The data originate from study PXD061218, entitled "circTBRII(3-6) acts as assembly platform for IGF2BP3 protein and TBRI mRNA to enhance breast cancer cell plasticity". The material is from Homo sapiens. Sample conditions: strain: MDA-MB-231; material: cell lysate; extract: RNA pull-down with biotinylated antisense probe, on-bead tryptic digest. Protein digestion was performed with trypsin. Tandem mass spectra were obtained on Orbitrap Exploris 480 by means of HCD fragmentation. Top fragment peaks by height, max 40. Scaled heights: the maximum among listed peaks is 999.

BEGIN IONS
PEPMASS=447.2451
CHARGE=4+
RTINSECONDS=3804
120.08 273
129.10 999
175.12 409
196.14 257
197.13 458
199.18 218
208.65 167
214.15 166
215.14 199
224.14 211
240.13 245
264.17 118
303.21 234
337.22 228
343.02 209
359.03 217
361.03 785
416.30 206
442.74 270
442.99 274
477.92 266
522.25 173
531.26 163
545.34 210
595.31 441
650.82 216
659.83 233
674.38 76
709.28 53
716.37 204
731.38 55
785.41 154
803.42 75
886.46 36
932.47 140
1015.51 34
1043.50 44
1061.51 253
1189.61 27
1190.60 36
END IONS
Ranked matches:
* QIILEKEET[Formyl]EELKR (confidence 90%)
Elemental formula: C77H132N20O28
Calculated monoisotopic mass: 1784.9520 Da
Matched intensity: 55%
Backbone bonds with an ion: 11 of 13
Organism: Homo sapiens
Annotated peaks: 175.12 y1; 208.65 y3^2+; 214.15 a2; 224.14 b2-H2O; 264.17 y4-H2O^2+; 303.21 y2; 337.22 b3-H2O; 416.30 y3; 442.74 parent-H2O^4+; 442.99 parent-NH3^4+; 477.92 y11^3+; 522.25 y8-H2O^2+; 531.26 y8^2+; 545.34 y4; 595.31 y9^2+; 650.82 y10-H2O^2+; 659.83 y10^2+; 674.38 y5; 716.37 y11^2+; 785.41 y6-H2O; 803.42 y6; 932.47 y7; 1043.50 y8-H2O; 1061.51 y8; 1189.61 y9